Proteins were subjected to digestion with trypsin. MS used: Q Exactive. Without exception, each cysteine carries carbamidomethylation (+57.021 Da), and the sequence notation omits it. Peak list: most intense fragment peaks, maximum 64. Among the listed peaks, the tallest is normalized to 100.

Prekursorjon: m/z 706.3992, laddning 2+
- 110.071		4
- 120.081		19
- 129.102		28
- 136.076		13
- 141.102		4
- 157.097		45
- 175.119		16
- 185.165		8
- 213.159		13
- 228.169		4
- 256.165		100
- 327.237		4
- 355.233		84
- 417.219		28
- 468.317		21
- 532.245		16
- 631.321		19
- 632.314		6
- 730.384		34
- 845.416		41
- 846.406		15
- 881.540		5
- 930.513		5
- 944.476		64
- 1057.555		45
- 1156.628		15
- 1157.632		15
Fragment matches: 175.12: y1+, 417.22: y3+, 532.25: y4+, 730.38: y6+, 845.42: y7+, 944.48: y8+, 1057.56: y9+, 1156.63: y10+, 157.10: b1+, 256.17: b2+, 355.23: b3+, 468.32: b4+, 129.10: a1+, 228.17: a2+, 327.24: a3+, 185.17: int(VI-CO), 213.16: int(VI), 1157.63: y10+ M+1
Top candidate: (+43.01)-LVVIVDVVDQNR, fairly confident, 90%
Molecular formula: C61H106N18O20; Monoisotopic mass: 1410.7831 Da; Intensity explained: 87%; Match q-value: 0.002; Precursor neutral mass: 1410.784 Da